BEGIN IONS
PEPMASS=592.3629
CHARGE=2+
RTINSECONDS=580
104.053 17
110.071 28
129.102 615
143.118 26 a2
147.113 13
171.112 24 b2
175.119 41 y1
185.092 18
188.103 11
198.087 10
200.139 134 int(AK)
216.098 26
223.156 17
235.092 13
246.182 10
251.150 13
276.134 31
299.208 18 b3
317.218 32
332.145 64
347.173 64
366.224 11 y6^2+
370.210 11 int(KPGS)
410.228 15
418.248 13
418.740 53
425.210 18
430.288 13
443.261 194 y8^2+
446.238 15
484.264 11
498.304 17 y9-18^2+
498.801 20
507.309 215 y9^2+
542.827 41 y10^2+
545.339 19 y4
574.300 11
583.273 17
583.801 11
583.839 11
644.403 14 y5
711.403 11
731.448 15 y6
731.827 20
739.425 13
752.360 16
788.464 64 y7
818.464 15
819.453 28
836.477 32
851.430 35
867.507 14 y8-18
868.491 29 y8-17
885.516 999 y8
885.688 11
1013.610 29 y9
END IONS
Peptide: VAKPGSVKLER, 99%
Calculated monoisotopic mass: 1182.7085 Da; Intensity explained: 58%; Bond coverage: 8 of 10; Protein's organism: Akkermansia muciniphila; Order not shown by the fragments: K8-E10

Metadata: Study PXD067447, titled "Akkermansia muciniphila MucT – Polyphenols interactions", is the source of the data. Derived from Akkermansia muciniphila ATCC BAA-835. Conditions of this sample: strain: MucT (ATCC BAA-835); material: cells; medium: basal medium; treatment: vehicle control; time: 21 h. The peptides come from proteins digested with trypsin. Recorded with HCD fragmentation (instrument: Orbitrap Exploris 480).